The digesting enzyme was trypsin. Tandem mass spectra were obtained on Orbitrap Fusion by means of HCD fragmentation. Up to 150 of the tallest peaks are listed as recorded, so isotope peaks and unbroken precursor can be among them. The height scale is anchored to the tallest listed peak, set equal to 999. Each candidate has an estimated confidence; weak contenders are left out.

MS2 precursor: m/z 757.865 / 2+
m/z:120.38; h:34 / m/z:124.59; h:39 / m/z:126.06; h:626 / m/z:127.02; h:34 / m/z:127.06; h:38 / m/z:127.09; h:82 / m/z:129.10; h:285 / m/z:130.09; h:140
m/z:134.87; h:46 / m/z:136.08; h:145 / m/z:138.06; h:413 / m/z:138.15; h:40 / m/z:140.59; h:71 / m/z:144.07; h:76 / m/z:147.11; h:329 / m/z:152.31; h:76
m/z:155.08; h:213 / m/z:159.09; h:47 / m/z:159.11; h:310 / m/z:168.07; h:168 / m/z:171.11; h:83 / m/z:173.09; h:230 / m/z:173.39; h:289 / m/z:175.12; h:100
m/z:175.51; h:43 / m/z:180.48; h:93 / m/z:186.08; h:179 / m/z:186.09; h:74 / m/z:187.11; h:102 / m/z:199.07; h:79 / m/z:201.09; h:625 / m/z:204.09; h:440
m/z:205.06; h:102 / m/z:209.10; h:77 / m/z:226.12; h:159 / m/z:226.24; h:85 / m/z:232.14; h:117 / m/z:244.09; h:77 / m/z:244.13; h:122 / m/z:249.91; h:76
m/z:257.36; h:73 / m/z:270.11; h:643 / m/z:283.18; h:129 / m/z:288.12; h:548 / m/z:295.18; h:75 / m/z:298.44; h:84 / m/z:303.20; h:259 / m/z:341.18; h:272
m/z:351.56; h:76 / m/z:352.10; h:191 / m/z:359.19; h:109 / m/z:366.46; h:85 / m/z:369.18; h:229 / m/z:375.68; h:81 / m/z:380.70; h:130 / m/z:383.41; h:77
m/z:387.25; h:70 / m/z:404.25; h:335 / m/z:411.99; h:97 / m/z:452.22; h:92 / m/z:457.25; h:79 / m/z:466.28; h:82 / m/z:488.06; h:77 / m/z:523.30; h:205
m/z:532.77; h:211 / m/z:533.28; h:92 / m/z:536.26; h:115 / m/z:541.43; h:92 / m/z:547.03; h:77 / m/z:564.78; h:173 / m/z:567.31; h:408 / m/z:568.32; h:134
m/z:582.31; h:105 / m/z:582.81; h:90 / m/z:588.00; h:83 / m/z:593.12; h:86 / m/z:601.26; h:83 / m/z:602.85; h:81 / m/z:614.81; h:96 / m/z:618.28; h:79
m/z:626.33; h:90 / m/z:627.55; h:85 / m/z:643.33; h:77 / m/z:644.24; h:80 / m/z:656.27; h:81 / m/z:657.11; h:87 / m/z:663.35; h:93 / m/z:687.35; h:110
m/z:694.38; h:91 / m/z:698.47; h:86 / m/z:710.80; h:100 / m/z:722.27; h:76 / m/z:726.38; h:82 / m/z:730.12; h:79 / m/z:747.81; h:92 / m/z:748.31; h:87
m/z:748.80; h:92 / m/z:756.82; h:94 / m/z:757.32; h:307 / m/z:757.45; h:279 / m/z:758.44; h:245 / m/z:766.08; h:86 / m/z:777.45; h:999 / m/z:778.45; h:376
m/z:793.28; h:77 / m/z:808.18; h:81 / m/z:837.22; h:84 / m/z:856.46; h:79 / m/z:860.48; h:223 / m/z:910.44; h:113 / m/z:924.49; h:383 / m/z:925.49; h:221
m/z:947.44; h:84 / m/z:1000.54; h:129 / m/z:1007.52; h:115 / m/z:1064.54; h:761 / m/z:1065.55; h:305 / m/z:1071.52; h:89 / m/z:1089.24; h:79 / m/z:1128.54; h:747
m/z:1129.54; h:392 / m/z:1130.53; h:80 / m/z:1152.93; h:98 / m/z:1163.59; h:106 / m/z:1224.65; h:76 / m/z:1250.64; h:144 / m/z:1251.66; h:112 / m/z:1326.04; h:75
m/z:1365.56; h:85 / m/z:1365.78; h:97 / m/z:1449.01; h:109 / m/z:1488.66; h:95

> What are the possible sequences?
AESVGM(+15.99)M(+15.99)PIYTGVK [almost certain]

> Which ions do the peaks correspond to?
y_7 = 777.45, y_10-CH4SO = 1064.54, y_10 = 1128.54, b_3-H2O = 270.11, b_2 = 201.09, b_3 = 288.12, y_5 = 567.31, y_10 13C = 1129.54, y_8 = 924.49, y_7 13C = 778.45, y_4 = 404.25, y_1 = 147.11, y_10-CH4SO 13C = 1065.55, y_1-H2O = 129.10, y_3 = 303.20, a_2 = 173.09, b_4-H2O = 369.18, y_8-CH4SO = 860.48, y_8 13C = 925.49, y_10-CH4SO^2 = 532.77, int. GM(+15.99)M(+15.99) = 352.10, y_10^2 = 564.78, int. SVG-H2O = 226.12, imm(Y) = 136.08, y_12-CH4SO = 1250.64, y_1-NH3 = 130.09, y_5 13C = 568.32, int. SVG = 244.13, y_9^2 = 536.26, y_9-CH4SO = 1007.52, y_10-CH4SO^2 13C = 533.28, y_9 = 1071.52